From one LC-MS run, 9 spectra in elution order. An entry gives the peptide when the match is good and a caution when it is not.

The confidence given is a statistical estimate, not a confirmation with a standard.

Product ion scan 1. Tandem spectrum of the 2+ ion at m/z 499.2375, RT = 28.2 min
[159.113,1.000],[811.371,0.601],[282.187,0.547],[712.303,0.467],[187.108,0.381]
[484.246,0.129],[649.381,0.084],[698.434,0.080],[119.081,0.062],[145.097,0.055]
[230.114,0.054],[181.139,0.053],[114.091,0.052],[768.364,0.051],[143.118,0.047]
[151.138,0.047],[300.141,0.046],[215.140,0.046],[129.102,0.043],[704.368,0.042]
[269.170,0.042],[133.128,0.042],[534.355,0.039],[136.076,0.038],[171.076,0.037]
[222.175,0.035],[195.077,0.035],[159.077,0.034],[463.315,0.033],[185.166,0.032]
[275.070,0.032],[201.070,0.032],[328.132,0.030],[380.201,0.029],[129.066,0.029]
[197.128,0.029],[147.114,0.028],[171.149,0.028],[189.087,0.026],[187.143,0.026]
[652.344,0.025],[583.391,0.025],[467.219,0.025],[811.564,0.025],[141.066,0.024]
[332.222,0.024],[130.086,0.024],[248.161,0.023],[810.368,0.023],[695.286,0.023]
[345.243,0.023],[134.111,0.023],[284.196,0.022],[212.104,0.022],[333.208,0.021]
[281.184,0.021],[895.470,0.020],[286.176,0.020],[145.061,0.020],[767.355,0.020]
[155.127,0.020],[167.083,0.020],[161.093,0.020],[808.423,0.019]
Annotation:
ion	m/z
y1	181.139
y2	282.187
y4	484.246
y5	712.303
y6	811.371
b2	187.108
b3	286.176
y4-NH3	467.219
a2	159.113
internal-VC[+125.0477]	328.132
Shortlist:
  SVVC[+125.0477]SDTR[+6.0201], weak, 50%

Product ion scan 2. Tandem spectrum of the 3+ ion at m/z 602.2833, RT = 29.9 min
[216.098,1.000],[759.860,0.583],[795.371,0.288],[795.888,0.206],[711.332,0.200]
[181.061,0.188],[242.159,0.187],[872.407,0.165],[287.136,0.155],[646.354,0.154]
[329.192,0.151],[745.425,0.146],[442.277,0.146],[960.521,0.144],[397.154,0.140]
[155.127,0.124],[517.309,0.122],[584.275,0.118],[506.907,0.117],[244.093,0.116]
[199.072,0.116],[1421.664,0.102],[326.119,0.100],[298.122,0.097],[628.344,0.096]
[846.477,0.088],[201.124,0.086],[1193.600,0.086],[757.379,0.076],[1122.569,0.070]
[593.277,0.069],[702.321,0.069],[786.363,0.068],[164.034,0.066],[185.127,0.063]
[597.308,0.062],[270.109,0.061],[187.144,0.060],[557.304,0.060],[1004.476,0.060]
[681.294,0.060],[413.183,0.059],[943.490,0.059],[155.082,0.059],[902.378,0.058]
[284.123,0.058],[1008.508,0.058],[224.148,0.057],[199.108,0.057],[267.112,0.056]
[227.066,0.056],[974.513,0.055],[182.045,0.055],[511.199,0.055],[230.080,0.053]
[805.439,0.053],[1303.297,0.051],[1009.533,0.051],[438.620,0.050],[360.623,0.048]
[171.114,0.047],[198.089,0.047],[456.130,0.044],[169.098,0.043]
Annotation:
ion	m/z
y1	155.127
y2	242.159
y3	329.192
y4	442.277
y5	557.304
y6	628.344
y7	757.379
y8	872.407
y9	1008.508
y10	1122.569
y11	1193.600
y11++	597.308
y12	1421.664
y12++	711.332
y13++	759.860
y13+++	506.907
y14++	795.371
b2	216.098
b3	287.136
y2-H2O	224.148
y12-H2O++	702.321
y14-H2O++	786.363
b2-H2O	198.089
b2-NH3	199.072
b3-NH3	270.109
internal-AP	169.098
internal-LS	201.124
internal-PC[+125.0477]-CO	298.122
internal-PC[+125.0477]	326.119
internal-APC[+125.0477]	397.154
internal-PC[+125.0477]AN	511.199
Shortlist:
  SQAPC[+125.0477]ANK[+8.0142]DEADLSSK[+8.0142], strong, 90%
From protein: Transmembrane protein 209 (TMEM209, Q96SK2); Position in protein: 297-312

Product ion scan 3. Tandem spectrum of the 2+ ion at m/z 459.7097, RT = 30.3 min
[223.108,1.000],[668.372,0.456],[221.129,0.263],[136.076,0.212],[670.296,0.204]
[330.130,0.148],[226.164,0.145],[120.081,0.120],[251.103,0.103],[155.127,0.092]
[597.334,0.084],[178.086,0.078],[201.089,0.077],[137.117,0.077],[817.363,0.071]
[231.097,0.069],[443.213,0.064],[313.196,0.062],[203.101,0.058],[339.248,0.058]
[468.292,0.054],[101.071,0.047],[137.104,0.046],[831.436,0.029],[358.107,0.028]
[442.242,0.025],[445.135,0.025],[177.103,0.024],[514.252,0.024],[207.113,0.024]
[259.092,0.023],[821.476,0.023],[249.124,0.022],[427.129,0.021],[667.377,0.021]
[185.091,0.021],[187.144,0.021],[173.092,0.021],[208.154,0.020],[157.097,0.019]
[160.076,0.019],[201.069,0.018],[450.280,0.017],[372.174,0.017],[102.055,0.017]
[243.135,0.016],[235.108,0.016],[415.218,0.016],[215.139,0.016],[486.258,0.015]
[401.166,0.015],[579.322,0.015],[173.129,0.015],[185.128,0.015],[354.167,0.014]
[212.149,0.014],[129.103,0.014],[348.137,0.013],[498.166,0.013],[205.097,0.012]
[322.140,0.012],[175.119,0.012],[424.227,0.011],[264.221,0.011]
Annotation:
ion	m/z
y1	155.127
y2	226.164
y3	313.196
y4	442.242
y5	670.296
y6	817.363
b2	249.124
y1-H2O	137.117
y2-H2O	208.154
y4-H2O	424.227
a2	221.129
internal-C[+125.0477]ES-H2O	427.129
internal-C[+125.0477]ES	445.135
Imm-E	102.055
Imm-F	120.081
Shortlist:
  TFC[+125.0477]ESAK[+8.0142], strong, 90%
From protein: Uveal autoantigen with coiled-coil domains and ankyrin repeats (UACA, Q9BZF9); Position in protein: 451-457

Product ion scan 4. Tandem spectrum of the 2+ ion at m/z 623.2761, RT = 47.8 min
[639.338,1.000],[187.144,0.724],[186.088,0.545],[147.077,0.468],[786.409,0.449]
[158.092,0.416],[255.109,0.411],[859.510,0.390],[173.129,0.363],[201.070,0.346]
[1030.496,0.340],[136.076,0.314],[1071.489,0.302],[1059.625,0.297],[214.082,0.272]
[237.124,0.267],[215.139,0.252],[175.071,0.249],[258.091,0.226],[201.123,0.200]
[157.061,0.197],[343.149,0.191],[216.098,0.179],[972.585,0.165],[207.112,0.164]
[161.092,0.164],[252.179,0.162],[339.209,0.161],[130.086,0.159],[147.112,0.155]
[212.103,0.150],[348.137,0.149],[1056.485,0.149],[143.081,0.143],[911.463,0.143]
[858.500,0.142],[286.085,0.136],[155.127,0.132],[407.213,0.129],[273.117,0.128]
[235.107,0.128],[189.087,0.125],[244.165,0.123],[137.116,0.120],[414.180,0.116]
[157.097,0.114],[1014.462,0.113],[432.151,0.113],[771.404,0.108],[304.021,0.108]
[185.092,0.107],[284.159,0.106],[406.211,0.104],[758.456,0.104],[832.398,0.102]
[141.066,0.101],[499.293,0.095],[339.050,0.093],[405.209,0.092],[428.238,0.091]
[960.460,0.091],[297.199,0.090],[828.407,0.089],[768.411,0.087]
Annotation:
ion	m/z
y1	155.127
y3	297.199
y4	428.238
y6	639.338
y7	786.409
y8	1014.462
y9	1071.489
b2	175.071
y1-H2O	137.116
b2-H2O	157.061
b3-H2O	214.082
a2	147.077
internal-PNMA	414.180
Shortlist:
  SSGC[+125.0477]FPNMAAK[+8.0142], strong, 90%
From protein: Far upstream element-binding protein 3 (FUBP3, Q96I24); Position in protein: 457-467

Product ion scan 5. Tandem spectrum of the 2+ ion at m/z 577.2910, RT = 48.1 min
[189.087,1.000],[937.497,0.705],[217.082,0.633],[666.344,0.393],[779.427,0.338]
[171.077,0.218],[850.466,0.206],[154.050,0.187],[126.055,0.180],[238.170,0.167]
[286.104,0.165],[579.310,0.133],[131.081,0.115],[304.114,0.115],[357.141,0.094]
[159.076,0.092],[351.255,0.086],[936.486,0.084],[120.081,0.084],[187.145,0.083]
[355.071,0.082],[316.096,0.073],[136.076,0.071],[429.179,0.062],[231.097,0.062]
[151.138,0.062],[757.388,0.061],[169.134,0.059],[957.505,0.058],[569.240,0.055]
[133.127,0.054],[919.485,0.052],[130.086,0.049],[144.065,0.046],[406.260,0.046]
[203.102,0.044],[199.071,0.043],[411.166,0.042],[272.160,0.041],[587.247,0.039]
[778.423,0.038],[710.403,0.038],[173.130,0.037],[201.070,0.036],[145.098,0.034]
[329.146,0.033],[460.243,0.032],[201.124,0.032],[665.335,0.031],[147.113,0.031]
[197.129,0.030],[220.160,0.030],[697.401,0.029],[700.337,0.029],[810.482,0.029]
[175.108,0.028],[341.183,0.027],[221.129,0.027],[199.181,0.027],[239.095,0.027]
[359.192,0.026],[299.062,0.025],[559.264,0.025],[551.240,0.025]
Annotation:
ion	m/z
y1	151.138
y2	238.170
y3	351.255
y4	579.310
y5	666.344
y6	779.427
y7	850.466
y8	937.497
b2	217.082
b3	304.114
y1-H2O	133.127
y2-H2O	220.160
y8-H2O	919.485
y8-H2O++	460.243
b2-H2O	199.071
b3-H2O	286.104
b4-H2O	357.141
a2	189.087
internal-SA-CO	131.081
internal-SA	159.076
internal-LS-CO	173.130
internal-LS	201.124
internal-SAL	272.160
internal-SC[+125.0477]	316.096
internal-SALS	359.192
internal-LSC[+125.0477]	429.179
Shortlist:
  SESALSC[+125.0477]LSK[+4.0251], strong, 90%
From protein: ATP-dependent RNA helicase DDX24 (DDX24, Q9GZR7); Position in protein: 826-835

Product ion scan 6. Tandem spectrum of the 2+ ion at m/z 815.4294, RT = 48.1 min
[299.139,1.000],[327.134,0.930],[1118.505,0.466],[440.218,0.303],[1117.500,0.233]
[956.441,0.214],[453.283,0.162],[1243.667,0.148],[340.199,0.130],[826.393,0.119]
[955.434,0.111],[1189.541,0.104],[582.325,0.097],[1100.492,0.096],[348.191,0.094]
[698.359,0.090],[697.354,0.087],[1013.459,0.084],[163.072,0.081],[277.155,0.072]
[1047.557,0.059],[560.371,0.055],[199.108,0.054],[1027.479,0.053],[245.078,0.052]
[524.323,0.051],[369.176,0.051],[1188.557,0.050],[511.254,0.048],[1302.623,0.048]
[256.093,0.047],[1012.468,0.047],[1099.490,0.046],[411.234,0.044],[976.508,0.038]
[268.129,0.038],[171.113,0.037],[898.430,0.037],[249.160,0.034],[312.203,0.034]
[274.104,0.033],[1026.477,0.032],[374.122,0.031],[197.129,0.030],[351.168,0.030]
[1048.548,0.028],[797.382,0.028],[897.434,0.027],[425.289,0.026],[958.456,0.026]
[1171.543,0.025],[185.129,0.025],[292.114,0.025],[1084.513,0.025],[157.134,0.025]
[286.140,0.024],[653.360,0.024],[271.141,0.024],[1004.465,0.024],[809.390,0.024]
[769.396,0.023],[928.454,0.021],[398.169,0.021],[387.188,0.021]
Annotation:
ion	m/z
y5	560.371
y8	976.508
y11	1243.667
b2	199.108
b3	286.140
b4	387.188
b3-H2O	268.129
b4-H2O	369.176
a2	171.113
Shortlist:
  TPSTPVAC[+125.0477]STPAQLK[+4.0251], moderate, 75%

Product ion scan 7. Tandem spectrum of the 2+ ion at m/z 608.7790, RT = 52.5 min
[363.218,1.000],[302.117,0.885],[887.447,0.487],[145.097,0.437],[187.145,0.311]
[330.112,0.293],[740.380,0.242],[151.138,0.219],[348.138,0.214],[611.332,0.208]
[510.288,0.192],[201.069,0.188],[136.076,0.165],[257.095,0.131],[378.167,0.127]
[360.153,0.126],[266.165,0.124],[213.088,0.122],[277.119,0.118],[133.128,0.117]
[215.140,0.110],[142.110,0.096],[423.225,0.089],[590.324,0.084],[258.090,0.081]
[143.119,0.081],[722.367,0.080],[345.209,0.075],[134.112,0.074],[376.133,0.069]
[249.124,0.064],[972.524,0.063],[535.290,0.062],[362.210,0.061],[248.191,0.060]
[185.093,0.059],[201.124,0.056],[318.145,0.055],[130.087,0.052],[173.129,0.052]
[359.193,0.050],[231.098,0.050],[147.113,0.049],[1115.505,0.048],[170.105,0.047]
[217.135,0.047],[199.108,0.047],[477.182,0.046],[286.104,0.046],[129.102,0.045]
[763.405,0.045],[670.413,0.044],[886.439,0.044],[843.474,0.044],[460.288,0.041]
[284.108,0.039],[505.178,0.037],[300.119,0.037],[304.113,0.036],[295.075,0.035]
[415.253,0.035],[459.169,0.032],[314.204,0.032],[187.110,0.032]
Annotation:
ion	m/z
y1	151.138
y2	266.165
y3	363.218
y4	510.288
y5	611.332
y6	740.380
y7	887.447
y8	1115.505
b2	330.112
b3	477.182
y1-H2O	133.128
y1-NH3	134.112
y3-H2O	345.209
y6-H2O	722.367
b3-H2O	459.169
a2	302.117
internal-PD-CO	185.093
internal-PD	213.088
internal-ET	231.098
internal-TF	249.124
internal-FE	277.119
internal-C[+125.0477]F-CO	348.138
internal-C[+125.0477]F	376.133
internal-FET	378.167
internal-C[+125.0477]FE	505.178
Shortlist:
  TC[+125.0477]FETFPDK[+4.0251], strong, 90%
From protein: Glycogen phosphorylase, brain form (PYGB, P11216); Position in protein: 325-333

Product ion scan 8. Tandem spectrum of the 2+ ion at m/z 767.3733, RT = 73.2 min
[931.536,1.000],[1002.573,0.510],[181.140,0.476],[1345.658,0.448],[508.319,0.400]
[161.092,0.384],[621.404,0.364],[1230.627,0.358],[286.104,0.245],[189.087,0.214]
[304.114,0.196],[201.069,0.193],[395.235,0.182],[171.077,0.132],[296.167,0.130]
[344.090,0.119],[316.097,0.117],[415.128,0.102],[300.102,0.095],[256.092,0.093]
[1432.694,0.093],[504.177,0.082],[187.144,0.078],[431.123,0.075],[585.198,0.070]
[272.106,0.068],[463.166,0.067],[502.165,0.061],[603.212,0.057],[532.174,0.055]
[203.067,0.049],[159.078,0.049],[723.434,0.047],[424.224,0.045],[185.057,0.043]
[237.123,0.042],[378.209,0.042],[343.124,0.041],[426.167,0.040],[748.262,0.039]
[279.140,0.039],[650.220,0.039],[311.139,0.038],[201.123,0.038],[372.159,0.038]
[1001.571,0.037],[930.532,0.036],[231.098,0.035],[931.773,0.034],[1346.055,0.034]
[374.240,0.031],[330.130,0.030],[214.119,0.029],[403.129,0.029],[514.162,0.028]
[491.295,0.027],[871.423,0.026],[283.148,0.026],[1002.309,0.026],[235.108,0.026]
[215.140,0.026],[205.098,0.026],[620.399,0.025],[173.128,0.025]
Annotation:
ion	m/z
y1	181.140
y2	296.167
y3	395.235
y4	508.319
y5	621.404
y7	931.536
y8	1002.573
y9	1230.627
y10	1345.658
y11	1432.694
b2	189.087
b3	304.114
b4	532.174
b5	603.212
y2-NH3	279.140
y3-NH3	378.209
y4-NH3	491.295
b2-H2O	171.077
b3-H2O	286.104
b4-H2O	514.162
b5-H2O	585.198
b6-H2O	748.262
a2	161.092
a4	504.177
internal-SD-H2O	185.057
internal-SD	203.067
internal-AY	235.108
internal-C[+125.0477]A-CO	272.106
internal-C[+125.0477]A	300.102
internal-YF	311.139
internal-DC[+125.0477]-CO	316.097
internal-DC[+125.0477]	344.090
internal-DC[+125.0477]A	415.128
internal-YFI	424.224
internal-SDC[+125.0477]	431.123
internal-C[+125.0477]AY	463.166
Shortlist:
  TSDC[+125.0477]AYFILVDR[+6.0201], strong, 90%
From protein: Sphingomyelin phosphodiesterase 4 (SMPD4, Q9NXE4); Position in protein: 218-229

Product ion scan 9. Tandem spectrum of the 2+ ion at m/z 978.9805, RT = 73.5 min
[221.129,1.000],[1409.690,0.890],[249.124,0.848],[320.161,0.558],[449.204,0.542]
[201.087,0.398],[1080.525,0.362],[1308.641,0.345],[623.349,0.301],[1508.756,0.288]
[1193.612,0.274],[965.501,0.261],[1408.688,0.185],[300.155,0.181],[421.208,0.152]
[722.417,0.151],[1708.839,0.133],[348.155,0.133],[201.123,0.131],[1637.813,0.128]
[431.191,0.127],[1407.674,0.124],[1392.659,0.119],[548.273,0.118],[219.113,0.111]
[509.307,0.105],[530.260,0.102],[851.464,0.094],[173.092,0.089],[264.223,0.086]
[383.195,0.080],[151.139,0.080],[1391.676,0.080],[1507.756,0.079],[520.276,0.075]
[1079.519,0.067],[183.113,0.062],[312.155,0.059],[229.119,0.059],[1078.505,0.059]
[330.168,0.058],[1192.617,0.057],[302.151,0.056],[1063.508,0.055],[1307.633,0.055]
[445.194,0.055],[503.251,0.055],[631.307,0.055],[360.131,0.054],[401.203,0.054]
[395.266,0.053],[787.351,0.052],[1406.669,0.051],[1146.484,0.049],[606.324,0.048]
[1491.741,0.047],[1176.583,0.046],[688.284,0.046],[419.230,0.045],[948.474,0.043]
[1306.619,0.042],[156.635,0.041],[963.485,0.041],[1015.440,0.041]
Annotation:
ion	m/z
y1	151.139
y2	264.223
y3	395.266
y4	509.307
y5	623.349
y6	722.417
y7	851.464
y8	965.501
y9	1080.525
y10	1193.612
y11	1308.641
y12	1409.690
y13	1508.756
y14	1637.813
y15	1708.839
b2	249.124
b3	320.161
b4	449.204
b5	548.273
y5-NH3	606.324
y8-NH3	948.474
y9-NH3	1063.508
y10-NH3	1176.583
y12-H2O	1391.676
y12-NH3	1392.659
y13-NH3	1491.741
b3-H2O	302.151
b4-H2O	431.191
b5-H2O	530.260
b6-H2O	631.307
a2	221.129
a4	421.208
a5	520.276
internal-AE-CO	173.092
internal-VT-H2O	183.113
internal-AE	201.087
internal-VT	201.123
internal-FA	219.113
internal-EV	229.119
internal-AEV	300.155
internal-EVT-H2O	312.155
internal-EVT	330.168
internal-FAE	348.155
internal-AEVT	401.203
internal-EVTD	445.194
Shortlist:
  TFAEVTDLDNEVNNMLK[+4.0251], very strong, 99%
Elemental formula: C83H129[2H]4N21O31S; From protein: Laminin subunit gamma-1 (LAMC1, P11047); Position in protein: 1450-1466

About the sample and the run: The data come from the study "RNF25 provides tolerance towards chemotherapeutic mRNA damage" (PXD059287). Sample: Homo sapiens. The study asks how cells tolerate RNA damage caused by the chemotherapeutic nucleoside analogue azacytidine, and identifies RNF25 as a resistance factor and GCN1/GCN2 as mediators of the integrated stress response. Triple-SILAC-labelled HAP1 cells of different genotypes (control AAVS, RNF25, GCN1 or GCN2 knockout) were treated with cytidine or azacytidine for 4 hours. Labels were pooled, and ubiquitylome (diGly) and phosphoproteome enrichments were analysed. Sample details: strain: HAP1; material: cells; dose: 5 µM; time: 4 hours; extract: diGly (ubiquitin remnant) peptide enrichment. The protease here was trypsin. The instrument was Q Exactive Plus, and the fragmentation method was HCD.